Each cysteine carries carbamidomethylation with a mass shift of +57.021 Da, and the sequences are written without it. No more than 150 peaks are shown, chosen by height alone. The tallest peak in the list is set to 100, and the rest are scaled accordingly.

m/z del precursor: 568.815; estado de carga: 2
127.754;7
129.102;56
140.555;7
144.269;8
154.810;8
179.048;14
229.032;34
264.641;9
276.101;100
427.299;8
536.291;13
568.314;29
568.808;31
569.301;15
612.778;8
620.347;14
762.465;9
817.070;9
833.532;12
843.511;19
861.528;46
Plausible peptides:
1. KIGKPHTVPC, 0.90
Formula: C50H85N15O13S
Theoretical neutral mass: 1135.6172 Da
Intensity explained: 46%
Bond coverage: 4 of 9
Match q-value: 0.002
Species: Homo sapiens
Measured neutral mass: 1135.615 Da
Ion assignments: y1+ = 179.048, y2+ = 276.101, b4+ = 427.299, b7+ = 762.465, b8+ = 861.528, b8-H2O+ = 843.511, a8+ = 833.532

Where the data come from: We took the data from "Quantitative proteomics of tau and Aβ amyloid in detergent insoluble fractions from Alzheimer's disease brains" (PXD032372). Origin (species): Homo sapiens. Sample conditions: material: frontal cortex; clinical group: Alzheimer's disease. Peptides were produced with Lys-N as the protease. Which instrument and fragmentation? Orbitrap Eclipse and HCD.